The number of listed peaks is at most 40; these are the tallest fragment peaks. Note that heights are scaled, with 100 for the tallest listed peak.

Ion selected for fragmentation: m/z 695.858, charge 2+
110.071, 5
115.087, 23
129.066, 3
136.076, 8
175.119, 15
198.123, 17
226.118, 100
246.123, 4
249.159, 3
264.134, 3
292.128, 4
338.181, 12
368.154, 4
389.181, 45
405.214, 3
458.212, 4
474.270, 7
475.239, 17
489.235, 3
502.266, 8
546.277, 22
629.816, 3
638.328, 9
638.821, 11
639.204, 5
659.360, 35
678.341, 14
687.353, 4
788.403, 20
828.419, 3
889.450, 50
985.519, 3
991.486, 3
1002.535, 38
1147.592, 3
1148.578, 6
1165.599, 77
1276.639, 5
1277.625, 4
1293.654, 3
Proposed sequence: PQYLTELAHYR (almost certain)
Modifications: none
Molecular formula: C64H95N17O18
Monoisotopic mass: 1389.7041 Da
Protein: Large ribosomal subunit protein uL4m (MRPL4, Q9BYD3)
Residues: 200-210
Precursor neutral mass: 1389.701 Da
Order not shown by the fragments: none
Fragment assignments:
175.119	y1
338.181	y2
475.239	y3
546.277	y4
659.360	y5
788.403	y6
889.450	y7
1002.535	y8
1165.599	y9
1293.654	y10
226.118	b2
389.181	b3
502.266	b4
458.212	y3-NH3
1147.592	y9-H2O
1148.578	y9-NH3
1276.639	y10-NH3
638.328	y10-H2O²⁺
638.821	y10-NH3²⁺
828.419	b7-NH3
198.123	a2
474.270	a4
264.134	int QY-CO
292.128	int QY
405.214	int QYL
110.071	Imm-H
136.076	Imm-Y

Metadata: Species sampled: Homo sapiens. Fragmentation was carried out by HCD.